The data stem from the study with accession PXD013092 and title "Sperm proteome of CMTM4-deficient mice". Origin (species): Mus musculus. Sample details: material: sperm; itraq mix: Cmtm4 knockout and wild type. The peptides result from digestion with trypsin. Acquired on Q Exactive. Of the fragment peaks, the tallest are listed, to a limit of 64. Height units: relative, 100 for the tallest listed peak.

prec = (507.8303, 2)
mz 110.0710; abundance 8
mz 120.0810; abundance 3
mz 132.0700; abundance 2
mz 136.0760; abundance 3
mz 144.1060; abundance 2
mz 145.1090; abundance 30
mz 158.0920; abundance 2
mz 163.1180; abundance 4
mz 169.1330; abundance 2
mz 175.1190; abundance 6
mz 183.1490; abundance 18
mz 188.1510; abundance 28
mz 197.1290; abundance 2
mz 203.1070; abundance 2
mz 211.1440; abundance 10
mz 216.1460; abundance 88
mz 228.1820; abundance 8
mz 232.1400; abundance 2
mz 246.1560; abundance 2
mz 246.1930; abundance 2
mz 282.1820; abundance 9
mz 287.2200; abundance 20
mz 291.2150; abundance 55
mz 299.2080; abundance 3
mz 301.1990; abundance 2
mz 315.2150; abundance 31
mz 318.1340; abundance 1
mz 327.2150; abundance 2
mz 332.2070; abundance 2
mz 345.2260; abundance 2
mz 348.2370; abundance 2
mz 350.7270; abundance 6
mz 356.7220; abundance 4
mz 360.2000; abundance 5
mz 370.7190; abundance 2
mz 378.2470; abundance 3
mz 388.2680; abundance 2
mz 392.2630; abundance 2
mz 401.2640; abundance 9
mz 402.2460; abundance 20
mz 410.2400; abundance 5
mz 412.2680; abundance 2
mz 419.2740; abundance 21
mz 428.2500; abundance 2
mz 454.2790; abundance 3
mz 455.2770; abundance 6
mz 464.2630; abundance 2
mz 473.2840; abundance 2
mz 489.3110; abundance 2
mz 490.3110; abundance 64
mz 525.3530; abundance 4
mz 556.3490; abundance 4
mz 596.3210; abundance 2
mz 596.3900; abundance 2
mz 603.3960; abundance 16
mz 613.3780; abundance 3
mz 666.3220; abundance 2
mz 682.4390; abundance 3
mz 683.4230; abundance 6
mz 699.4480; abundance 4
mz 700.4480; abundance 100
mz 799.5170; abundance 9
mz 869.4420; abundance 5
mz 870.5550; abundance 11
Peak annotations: {"291.2150": "y1", "419.2740": "y2", "490.3110": "y3", "603.3960": "y4", "700.4480": "y5", "350.7270": "y5^2", "799.5170": "y6", "216.1460": "b1", "315.2150": "b2", "412.2680": "b3", "525.3530": "b4", "596.3900": "b5", "401.2640": "y2-18", "402.2460": "y2-17", "473.2840": "y3-17", "683.4230": "y5-17", "188.1510": "a1", "287.2200": "a2", "169.1330": "internal VP-28", "183.1490": "internal PI-28", "197.1290": "internal VP", "211.1440": "internal PI", "282.1820": "internal PIA", "410.2400": "internal PIAQ", "145.1090": "cleaved tag"}
Best candidate: [+144.1021]-AVPIAQK[+144.1021]
Assignment confidence: almost certain
Could also be: none in contention
Molecular formula: C41[13C]6H83N11[15N]2O11; Monoisotopic mass: 1013.6477 Da; Error: -1.6 ppm; Share of listed intensity explained: 82%; Cleavages seen: 6 of 6; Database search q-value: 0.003; Order not shown by the fragments: none